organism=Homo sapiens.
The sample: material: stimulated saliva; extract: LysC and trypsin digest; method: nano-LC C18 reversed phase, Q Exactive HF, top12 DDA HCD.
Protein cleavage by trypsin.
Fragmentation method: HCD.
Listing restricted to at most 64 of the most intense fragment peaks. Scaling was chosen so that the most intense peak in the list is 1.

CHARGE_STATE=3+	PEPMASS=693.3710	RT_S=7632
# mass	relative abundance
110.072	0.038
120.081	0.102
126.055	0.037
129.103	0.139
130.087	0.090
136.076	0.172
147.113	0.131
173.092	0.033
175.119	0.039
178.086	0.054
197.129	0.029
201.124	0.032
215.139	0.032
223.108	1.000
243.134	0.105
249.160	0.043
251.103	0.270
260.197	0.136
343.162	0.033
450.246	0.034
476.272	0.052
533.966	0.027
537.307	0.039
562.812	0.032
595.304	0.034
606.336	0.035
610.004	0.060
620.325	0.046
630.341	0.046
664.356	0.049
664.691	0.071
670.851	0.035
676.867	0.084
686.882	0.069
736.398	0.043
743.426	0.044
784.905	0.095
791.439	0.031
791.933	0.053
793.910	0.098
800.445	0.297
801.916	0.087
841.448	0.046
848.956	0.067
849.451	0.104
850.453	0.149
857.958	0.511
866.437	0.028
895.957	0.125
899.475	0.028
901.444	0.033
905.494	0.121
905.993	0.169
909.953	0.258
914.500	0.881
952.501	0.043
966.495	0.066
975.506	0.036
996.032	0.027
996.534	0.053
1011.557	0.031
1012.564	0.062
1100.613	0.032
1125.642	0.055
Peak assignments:
mz,ion
147.113,y1
260.197,y2
476.272,y4
537.307,y9++
630.341,y11++
686.882,y12++
743.426,y13++
800.445,y14++
857.958,y15++
914.500,y16++
610.004,y16+++
996.032,y17++
664.356,y17+++
251.103,b2
801.916,b14++
909.953,b16++
966.495,b17++
129.103,y1-H2O
130.087,y1-NH3
450.246,y8-H2O++
791.439,y14-H2O++
791.933,y14-NH3++
848.956,y15-H2O++
849.451,y15-NH3++
905.494,y16-H2O++
905.993,y16-NH3++
901.444,b16-NH3++
223.108,a2
215.139,internal EL-CO
243.134,internal EL
343.162,internal LDN
136.076,Y immonium
664.691,y17+++ 13C
996.534,y17++ 13C
First choice: SYLDNILGERGRLDSELK (confidence 99%)
Elemental formula: C89H148N26O31
Calculated monoisotopic mass: 2077.0804 Da
Bond coverage: 11 of 17
From protein: Keratin, type II cytoskeletal 3 (KRT3, P12035)
Observed mass: 2077.091 Da
Order taken from the database: G8-E9, R10-D14, S15-E16